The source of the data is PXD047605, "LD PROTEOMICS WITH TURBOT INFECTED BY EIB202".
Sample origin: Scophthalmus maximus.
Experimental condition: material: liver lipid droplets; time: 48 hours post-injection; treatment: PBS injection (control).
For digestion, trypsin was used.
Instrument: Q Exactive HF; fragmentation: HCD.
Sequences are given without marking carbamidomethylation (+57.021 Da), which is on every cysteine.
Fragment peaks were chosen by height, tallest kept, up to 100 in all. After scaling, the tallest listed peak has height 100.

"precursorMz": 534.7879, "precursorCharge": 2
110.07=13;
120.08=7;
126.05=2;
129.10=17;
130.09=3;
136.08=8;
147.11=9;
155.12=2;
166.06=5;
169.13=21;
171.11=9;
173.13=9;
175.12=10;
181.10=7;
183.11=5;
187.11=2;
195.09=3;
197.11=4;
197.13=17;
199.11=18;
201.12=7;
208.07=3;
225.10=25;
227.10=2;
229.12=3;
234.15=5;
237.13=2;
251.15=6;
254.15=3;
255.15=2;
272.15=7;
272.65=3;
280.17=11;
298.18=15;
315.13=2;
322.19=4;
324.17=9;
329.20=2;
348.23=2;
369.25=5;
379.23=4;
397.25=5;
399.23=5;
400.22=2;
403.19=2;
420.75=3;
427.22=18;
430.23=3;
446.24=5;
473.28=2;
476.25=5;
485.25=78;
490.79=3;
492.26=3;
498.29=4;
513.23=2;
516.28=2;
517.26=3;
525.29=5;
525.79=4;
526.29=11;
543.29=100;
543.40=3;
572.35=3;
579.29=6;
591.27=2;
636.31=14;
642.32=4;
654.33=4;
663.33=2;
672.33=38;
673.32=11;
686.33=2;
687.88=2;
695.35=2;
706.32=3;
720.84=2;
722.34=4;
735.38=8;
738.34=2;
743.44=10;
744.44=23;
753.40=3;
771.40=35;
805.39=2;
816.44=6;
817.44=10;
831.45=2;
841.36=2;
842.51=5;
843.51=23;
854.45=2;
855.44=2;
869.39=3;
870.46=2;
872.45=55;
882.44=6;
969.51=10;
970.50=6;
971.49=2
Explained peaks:
y1 +R 175.12
y4 +PSS 446.24
y5 +P 543.29
y5++ 272.15
y6 +E 672.33
y7 +V 771.40
y8 +T 872.45
y9 +P 969.51
y9++ 485.25
b2 +VP 197.13
b3 +T 298.18
b4 +V 397.25
b5 +E 526.29
y6-H2O 654.33
y7-H2O 753.40
y8-H2O 854.45
y9-H2O++ 476.25
b3-H2O 280.17
b4-H2O 379.23
a2 169.13
a4 369.25
a5 498.29
parent-H2O++ 525.79
internal PT-CO 171.11
internal TV-CO 173.13
internal PT-H2O 181.10
internal TV-H2O 183.11
internal PT 199.11
internal TV 201.12
internal EP 227.10
internal VE 229.12
internal PTVE 427.22
Matches:
* VPTVEPPSSR | 0.99
Mods: none
Monoisotopic mass: 1067.5611 Da
Precursor mass error: +0.1 ppm
Matched intensity: 60%
Bonds covered: 7 of 9
Neutral mass: 1067.561 Da
Stretches of unproven order: P7-S9